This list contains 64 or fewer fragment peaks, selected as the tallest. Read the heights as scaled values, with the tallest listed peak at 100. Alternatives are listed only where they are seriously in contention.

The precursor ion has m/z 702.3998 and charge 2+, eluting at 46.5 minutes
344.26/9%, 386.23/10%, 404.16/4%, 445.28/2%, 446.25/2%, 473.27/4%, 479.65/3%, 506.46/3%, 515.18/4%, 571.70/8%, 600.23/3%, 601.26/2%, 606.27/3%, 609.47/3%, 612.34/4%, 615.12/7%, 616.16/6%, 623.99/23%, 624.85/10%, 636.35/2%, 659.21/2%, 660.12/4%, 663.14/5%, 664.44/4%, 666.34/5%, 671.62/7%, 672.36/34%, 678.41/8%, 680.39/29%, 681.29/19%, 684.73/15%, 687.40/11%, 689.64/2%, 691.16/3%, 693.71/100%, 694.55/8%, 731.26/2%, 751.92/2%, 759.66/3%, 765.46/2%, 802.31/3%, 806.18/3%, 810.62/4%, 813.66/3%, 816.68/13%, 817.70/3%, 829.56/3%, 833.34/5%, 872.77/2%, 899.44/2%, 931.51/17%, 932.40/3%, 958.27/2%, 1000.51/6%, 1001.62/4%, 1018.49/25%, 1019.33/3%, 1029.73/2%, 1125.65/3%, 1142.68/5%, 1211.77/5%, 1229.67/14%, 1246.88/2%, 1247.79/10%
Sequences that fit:
1. [+229.1629]-RSPTWTALSR	very high, 98%
Mods: a TMT 6/10/11-plex tag on the N-terminus
Molecular formula: C59[13C]4H103N18[15N]O17
Cleavages seen: 5 of 9
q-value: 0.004
Protein match: Sodium/potassium-transporting ATPase subunit alpha-2 (ATP1A2, P50993)
Taxon: Homo sapiens
Measured neutral mass: 1402.785 Da
Peaks accounted for:
mz,ion
693.71,p-H2O(2+)
1018.49,y9
931.51,y8
1229.67,b9
386.23,b1
1000.51,y9-H2O
1142.68,b8
473.27,b2
1001.62,y9-H2O+i
1125.65,b8-NH3
932.40,y8+i
1019.33,y9+i
446.25,y4
445.28,a2

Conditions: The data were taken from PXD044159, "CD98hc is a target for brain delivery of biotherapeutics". The sample was obtained from Homo sapiens. The protease here was trypsin. The peptide ions were fragmented by CID; the mass spectrometer was Orbitrap Fusion. The fragment scans are low resolution (about ±0.5 m/z).